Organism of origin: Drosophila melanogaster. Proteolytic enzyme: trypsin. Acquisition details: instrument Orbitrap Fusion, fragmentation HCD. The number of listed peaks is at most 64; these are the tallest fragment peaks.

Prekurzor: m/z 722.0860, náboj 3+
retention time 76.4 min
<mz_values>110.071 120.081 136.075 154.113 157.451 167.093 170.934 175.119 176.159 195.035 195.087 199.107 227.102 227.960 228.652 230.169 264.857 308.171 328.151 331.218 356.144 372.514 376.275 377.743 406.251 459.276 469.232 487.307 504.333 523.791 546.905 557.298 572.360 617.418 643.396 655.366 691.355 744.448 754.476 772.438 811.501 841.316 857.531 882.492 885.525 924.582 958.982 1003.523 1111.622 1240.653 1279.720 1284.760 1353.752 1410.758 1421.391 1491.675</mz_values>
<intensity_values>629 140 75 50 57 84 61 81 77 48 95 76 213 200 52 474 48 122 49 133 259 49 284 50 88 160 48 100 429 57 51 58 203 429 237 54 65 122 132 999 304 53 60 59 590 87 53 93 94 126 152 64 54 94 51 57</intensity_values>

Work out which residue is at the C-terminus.
K = lysine.

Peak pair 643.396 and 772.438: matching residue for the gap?
Gap: 129.042 | Match: glutamate (E) | Residue mass: 129.043

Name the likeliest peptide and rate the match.
(+229.16)-TQLAEIPEELGHLQK(+229.16) (99%)

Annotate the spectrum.
imm. H 110.071, internal-GH-CO 167.093, internal-GH 195.087, internal-PE-CO 199.107, internal-PE 227.102, tag ion 230.169, internal-LGH 308.171, b1 331.218, internal-PEE 356.144, y1 376.275, y4++ 377.743, y5++ 406.251, b2 459.276, internal-EIPE 469.232, y2-NH3 487.307, y2 504.333, b3 572.360, y3 617.418, b4 643.396, a5 744.448, y4 754.476, b5 772.438, y5 811.501, a6 857.531, b6 885.525, y6 924.582, b8 1111.622, b9 1240.653, y9 1279.720, b10 1353.752, b11 1410.758